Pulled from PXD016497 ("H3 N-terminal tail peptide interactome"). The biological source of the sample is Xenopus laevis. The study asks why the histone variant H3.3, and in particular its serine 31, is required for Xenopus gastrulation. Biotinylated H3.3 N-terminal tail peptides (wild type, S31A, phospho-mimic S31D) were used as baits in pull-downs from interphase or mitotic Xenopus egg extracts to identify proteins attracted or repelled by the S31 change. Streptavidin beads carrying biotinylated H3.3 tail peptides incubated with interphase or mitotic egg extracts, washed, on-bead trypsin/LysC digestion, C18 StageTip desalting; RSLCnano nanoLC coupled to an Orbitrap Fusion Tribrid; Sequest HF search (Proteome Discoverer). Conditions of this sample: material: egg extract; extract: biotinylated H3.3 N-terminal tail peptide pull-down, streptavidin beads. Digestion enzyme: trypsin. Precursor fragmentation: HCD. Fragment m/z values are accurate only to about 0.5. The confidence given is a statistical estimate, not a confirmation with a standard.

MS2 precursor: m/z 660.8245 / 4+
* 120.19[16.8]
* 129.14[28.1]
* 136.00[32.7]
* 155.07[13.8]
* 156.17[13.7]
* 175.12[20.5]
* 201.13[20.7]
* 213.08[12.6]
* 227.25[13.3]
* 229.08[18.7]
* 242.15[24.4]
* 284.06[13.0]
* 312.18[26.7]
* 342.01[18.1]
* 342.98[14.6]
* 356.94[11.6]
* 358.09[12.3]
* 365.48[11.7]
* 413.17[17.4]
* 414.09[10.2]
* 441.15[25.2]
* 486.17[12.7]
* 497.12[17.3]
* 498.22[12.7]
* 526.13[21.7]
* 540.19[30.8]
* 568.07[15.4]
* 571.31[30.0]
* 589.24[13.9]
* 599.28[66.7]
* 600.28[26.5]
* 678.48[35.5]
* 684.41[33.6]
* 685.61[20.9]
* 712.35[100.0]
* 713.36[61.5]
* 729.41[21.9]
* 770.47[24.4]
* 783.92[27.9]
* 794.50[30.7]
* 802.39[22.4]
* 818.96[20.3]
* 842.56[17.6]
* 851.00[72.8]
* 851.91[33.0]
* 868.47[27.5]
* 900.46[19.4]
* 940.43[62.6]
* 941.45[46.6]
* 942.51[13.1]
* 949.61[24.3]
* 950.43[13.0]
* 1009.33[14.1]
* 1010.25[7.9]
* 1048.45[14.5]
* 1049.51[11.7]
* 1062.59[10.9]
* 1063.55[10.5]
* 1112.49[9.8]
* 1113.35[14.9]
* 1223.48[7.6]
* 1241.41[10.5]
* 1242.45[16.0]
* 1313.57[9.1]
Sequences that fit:
1. ERISLLLDPGSFAEYDM(ox)FVEHR - 99%
Modified residues: oxidation on M17
Monoisotopic mass: 2639.2690 Da
Precursor error: -0.0 ppm
Backbone bonds with an ion: 12 of 21
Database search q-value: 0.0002
Order taken from the database: E1-S4, G10-A13, Y15-F18
Explained peaks:
- 175.12: y1
- 312.18: y2
- 441.15: y3
- 540.19: y4
- 1112.49: y8
- 1241.41: y9
- 802.39: y13++
- 851.00: y14++
- 486.17: b4
- 599.28: b5
- 712.35: b6
- 356.94: b6++
- 413.17: b7++
- 940.43: b8
- 1223.48: y9-H2O
- 571.31: a5
- 684.41: a6
- 136.00: imm(Y)
- 600.28: b5 isotope
- 941.45: b8 isotope